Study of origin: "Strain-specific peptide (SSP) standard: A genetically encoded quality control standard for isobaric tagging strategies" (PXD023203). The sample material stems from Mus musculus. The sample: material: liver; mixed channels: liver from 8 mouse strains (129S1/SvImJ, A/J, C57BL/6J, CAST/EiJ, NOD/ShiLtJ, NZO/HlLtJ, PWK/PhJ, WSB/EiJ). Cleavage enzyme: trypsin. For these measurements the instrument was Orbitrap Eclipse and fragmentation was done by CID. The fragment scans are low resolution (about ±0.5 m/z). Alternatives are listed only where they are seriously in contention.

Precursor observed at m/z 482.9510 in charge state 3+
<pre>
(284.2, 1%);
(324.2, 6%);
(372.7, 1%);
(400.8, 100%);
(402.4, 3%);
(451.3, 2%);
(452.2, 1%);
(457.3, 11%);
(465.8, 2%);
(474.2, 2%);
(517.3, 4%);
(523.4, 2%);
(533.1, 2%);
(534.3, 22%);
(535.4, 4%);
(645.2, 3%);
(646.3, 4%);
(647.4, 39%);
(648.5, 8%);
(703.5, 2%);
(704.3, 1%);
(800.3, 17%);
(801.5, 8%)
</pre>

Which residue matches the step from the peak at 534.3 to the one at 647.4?
That is a gap of 113.1, so it matches leucine or isoleucine (L/I) (residue mass 113.1).

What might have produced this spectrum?
TK(+304.21)LPWDAVGR
Match confidence: 99%

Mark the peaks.
324.2 [b3^2] | 400.8 [y7^2] | 402.4 [y4] | 534.3 [b2] | 535.4 [b2 M+1] | 647.4 [b3] | 648.5 [b3 M+1] | 800.3 [y7] | 801.5 [y7 M+1]

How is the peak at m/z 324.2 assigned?
The ion b3^2 gives the peak at m/z 324.2; it corresponds to the first 3 residues (TKL), charge 2+.

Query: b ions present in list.
b2 and b3.

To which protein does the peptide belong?
Hydroxymethylglutaryl-CoA synthase, mitochondrial (Hmgcs2, P54869), residues 117 to 126.